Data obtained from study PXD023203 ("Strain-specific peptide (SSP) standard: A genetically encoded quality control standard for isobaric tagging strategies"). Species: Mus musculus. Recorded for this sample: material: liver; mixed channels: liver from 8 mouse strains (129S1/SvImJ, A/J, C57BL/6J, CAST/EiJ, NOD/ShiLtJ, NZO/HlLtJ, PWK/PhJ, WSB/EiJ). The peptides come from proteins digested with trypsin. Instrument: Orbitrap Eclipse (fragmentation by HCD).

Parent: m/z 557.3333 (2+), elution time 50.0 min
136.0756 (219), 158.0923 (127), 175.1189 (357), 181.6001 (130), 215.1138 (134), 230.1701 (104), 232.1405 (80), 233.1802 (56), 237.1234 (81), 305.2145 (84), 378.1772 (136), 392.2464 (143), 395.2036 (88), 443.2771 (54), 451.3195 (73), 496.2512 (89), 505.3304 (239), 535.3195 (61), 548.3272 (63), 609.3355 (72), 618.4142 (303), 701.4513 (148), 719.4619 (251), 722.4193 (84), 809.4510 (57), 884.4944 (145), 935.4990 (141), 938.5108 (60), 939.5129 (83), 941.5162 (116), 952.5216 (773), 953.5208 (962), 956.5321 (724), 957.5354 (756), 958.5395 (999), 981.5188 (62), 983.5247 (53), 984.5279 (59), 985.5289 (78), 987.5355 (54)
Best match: (tmtpro)-SLLTYGR
Confidence: 99%
Other possibilities: none in contention
Modified residues: a TMTpro tag on the N-terminus
Cleavages seen: 6 of 6
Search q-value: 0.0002
From protein: Cytochrome b-c1 complex subunit 1, mitochondrial (Uqcrc1, Q9CZ13)
Species: Mus musculus
Observed mass: 1112.652 Da
Order not fixed by the main ion series: none
Annotated peaks:
- y1, 175.1189
- b3, 618.4142
- b4, 719.4619
- b2, 505.3304
- immonium Y, 136.0756
- b4-H2O, 701.4513
- b1, 392.2464
- y3-NH3, 378.1772
- y2-NH3, 215.1138
- y1-NH3, 158.0923
- y4, 496.2512
- y3, 395.2036
- intact tag, 305.2145
- y6, 722.4193
- y2, 232.1405
- y5, 609.3355
- p-H2O^2+, 548.3272